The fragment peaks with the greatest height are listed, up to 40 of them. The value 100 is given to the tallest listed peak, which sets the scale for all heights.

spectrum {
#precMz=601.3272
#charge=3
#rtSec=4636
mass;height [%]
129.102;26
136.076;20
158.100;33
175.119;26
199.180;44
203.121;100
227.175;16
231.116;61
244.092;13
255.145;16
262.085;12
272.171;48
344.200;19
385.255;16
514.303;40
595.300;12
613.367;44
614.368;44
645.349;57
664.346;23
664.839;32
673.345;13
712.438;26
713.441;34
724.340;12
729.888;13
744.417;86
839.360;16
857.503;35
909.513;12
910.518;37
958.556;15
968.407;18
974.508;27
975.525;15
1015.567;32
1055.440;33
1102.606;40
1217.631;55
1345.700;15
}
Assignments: 175.12 = y1 +R; 272.17 = y2 +P; 514.30 = y4 +NK; 645.35 = y5 +M; 744.42 = y6 +V; 857.50 = y7 +I; 958.56 = y8 +T; 1015.57 = y9 +G; 1102.61 = y10 +S; 1217.63 = y11 +D; 1345.70 = y12 +Q; 673.35 = y12^2; 729.89 = y13^2 +L; 231.12 = b2 +MV; 344.20 = b3 +I; 255.15 = y2-NH3; 664.35 = y12-H2O^2; 664.84 = y12-NH3^2; 203.12 = a2; 199.18 = int IL-CO; 227.18 = int IL; 244.09 = int QD
Match: MVILQDSGTIVMNKPR
P(correct): 0.90
Lower-ranked matches: nothing close
Modifications: none; Monoisotopic mass: 1800.9590 Da; Matched intensity: 65%; Bond coverage: 13 of 15

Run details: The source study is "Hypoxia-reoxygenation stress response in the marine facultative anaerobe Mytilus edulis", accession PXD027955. Source organism: Mytilus edulis. Enzymatic digestion was performed using trypsin. Source instrument: Q Exactive.